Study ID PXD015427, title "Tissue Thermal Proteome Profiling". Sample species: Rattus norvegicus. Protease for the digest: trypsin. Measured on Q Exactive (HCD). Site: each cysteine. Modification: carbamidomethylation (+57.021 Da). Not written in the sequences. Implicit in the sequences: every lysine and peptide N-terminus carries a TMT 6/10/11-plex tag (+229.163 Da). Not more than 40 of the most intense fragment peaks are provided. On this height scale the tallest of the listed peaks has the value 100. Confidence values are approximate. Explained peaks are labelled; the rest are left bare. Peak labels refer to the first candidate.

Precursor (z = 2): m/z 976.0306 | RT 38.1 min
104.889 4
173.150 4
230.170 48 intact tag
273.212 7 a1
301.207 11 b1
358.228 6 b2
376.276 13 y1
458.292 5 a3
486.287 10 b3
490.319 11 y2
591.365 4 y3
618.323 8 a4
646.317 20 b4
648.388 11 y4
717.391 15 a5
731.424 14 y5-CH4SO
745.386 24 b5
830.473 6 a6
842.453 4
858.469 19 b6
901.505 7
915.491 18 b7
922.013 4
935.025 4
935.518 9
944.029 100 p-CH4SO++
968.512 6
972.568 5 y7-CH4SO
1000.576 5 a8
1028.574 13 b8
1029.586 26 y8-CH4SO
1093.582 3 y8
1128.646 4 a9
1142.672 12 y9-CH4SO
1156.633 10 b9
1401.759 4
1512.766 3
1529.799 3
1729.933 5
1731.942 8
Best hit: AGQCVIGLQM(ox)GTNK
Estimated probability: 0.99
PTMs: oxidation on M10
Calculated mass: 1950.0432 Da
Error: +1.7 ppm
Share of listed intensity explained: 86%
Protein's organism: Rattus norvegicus
Residues whose order the peaks leave open: none